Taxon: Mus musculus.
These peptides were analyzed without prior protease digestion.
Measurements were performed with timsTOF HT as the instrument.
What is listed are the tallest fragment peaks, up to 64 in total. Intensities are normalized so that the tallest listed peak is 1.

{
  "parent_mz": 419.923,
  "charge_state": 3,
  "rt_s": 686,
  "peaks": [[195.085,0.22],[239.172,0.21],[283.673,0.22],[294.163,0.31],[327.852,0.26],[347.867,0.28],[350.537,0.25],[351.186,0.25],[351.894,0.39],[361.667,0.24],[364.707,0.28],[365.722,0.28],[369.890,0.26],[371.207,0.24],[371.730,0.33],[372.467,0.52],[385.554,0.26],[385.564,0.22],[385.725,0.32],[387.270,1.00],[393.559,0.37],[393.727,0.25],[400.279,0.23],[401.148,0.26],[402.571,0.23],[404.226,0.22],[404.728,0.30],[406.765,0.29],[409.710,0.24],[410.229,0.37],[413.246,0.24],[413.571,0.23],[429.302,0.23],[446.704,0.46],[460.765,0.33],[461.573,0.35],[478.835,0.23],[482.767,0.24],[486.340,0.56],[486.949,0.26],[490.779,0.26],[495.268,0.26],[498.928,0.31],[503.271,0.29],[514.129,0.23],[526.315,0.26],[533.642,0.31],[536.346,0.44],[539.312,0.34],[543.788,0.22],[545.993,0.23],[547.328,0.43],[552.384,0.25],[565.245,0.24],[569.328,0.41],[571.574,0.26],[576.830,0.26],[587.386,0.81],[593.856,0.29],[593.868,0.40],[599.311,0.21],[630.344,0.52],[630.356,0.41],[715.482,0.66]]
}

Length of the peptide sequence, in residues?
11 residues long.

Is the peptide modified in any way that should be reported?
No, none.

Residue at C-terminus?
Arginine (R).

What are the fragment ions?
387.27 (y3+), 478.84 (y8++), 486.34 (y4+), 536.35 (y9++), 587.39 (y5+), 593.86 (y10++), 715.48 (y6+)

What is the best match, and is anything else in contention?
ADDLKKTVIVR 99%